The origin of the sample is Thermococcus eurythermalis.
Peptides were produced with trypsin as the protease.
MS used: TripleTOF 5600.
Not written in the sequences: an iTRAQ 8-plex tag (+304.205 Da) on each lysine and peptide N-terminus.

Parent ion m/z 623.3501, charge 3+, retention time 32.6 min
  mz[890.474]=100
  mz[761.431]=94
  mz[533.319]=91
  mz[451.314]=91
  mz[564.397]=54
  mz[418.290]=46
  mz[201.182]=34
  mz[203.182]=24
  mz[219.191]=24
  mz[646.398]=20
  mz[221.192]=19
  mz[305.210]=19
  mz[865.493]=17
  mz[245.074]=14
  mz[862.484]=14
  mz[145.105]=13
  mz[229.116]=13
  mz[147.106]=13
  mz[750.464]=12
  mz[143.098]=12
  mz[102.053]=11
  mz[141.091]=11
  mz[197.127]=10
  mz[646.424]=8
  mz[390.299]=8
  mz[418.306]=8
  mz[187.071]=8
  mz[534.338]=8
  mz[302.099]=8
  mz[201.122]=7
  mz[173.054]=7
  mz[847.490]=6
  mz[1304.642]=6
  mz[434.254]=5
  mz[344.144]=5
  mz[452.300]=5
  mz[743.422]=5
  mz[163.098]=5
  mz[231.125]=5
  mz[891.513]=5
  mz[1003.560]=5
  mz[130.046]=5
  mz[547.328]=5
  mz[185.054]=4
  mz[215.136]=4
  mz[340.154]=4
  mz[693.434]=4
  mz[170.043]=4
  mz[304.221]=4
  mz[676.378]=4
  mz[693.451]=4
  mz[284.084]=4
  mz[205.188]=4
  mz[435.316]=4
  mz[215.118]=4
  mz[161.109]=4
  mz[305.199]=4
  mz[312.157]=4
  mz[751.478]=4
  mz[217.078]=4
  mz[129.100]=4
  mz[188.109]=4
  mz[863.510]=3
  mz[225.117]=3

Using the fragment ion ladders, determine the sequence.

In neutral form, the 3+ precursor at m/z 623.3501 has a mass of 1867.028 Da.

Reading from the C-terminal end, the y series starts at water plus a proton (19.018):
y1 451.314: +432.296 = K(+304.21)
y2 564.397: +113.083 = L/I
y3 693.451: +129.054 = E
y4 750.464: +57.013 = G
y5 865.493: +115.029 = D
Step from the final y ion to the whole peptide (MH+): 1002.54 = a gap, left open

The b series goes from the N-terminus, and its starting value is a proton (1.007):
b1 418.290: +417.283 = L/I with the terminal +304.21
b2 533.319: +115.029 = D
b3 646.398: +113.079 = L/I
b4 761.431: +115.033 = D
b5 890.474: +129.043 = E
b6 1003.560: +113.086 = L/I
b? 1304.642: +301.082 = a gap, left open
Mass difference, last b ion to MH+ minus H2O: 545.38 = a gap consistent with K(+304.21) + L/I

Peptide: LDLDEIDGELK | calculated mass: 1867.040 Da. Caveat: nothing in these steps tells L from I.

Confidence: secure
Ion assignments: imm E = 102.053, internal DG = 173.054, internal GE = 187.071, internal DL-CO = 201.122, internal DL = 229.116, internal DE = 245.074, internal DGE-H2O = 284.084, internal DGE = 302.099, whole tag = 305.210, internal DLD = 344.144, a1 = 390.299, b1 = 418.290, y1 = 451.314, b2 = 533.319, y2 = 564.397, b3 = 646.398, y3 = 693.451, b4-H2O = 743.422, y4 = 750.464, b4 = 761.431, y5-H2O = 847.490, y5 = 865.493, b5 = 890.474, b6 = 1003.560, b9 = 1304.642